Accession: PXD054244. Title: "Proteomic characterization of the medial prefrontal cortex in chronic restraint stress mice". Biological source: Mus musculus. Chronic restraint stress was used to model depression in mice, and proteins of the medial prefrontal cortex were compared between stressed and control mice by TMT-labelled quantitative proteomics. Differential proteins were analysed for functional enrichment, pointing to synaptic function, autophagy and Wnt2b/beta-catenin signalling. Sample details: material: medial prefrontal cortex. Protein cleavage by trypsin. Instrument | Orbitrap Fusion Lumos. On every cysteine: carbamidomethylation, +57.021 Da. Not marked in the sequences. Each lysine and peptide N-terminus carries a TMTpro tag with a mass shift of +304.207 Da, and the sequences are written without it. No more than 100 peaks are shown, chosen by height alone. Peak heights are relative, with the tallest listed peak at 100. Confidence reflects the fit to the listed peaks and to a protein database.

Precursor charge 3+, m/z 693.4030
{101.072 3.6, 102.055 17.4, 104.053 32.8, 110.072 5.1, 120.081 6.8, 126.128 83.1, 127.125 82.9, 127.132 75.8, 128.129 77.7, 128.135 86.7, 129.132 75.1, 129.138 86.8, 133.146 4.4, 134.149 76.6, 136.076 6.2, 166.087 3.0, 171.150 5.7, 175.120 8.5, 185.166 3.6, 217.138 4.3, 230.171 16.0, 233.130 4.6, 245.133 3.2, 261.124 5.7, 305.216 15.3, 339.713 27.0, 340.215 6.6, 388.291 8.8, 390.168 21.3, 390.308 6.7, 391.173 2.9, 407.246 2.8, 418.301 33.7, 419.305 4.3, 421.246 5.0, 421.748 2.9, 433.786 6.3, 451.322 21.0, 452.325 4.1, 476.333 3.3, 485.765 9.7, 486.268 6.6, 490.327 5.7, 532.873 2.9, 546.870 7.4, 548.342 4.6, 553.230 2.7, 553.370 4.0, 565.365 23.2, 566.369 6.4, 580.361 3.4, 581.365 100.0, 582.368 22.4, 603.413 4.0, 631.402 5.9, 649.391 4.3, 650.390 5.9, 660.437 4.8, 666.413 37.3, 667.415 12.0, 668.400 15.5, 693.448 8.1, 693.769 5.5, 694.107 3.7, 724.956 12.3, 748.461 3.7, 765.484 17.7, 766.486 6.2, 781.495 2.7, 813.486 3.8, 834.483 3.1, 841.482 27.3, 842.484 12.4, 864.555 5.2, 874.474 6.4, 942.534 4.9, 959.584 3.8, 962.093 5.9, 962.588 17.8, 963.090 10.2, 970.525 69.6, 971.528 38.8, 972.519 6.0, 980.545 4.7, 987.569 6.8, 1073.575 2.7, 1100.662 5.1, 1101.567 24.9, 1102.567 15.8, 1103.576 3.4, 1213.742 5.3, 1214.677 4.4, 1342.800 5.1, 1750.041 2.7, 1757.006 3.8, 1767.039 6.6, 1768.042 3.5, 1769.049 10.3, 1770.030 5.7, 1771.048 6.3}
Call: IYPYEMLVVTNK (confidence 0.99)
Modified residues: only the fixed ones; Molecular formula: C85[13C]14H158N16[15N]4O25S; Calculated monoisotopic mass: 2077.1779 Da; Mass error: +4.5 ppm; Matched intensity: 79%; Backbone bonds with an ion: 10 of 11; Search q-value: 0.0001; Measured neutral mass: 2077.187 Da
Assigned peaks: 102.055: imm. E, 104.053: imm. M, 126.128: tag reporter, 127.125: tag reporter, 127.132: tag reporter, 128.129: tag reporter, 128.135: tag reporter, 129.132: tag reporter, 129.138: tag reporter, 133.146: tag reporter, 134.149: tag reporter, 136.076: imm. Y, 217.138: internal ML-CO, 233.130: internal YP-CO, 245.133: internal ML, 261.124: internal YP, 305.216: whole tag, 390.168: internal PYE, 390.308: a1, 391.173: internal PYE isotope, 418.301: b1, 419.305: b1 isotope, 451.322: y1, 452.325: y1 isotope, 548.342: y2-NH3, 553.230: internal YPYE, 553.370: a2, 565.365: y2, 566.369: y2 isotope, 581.365: b2, 582.368: b2 isotope, 649.391: y3-NH3, 666.413: y3, 667.415: y3 isotope, 748.461: y4-NH3, 765.484: y4, 766.486: y4 isotope, 813.486: a4, 841.482: b4, 842.484: b4 isotope, 864.555: y5, 942.534: a5, 970.525: b5, 971.528: b5 isotope, 1073.575: a6, 1101.567: b6, 1102.567: b6 isotope, 1103.576: b6 2nd isotope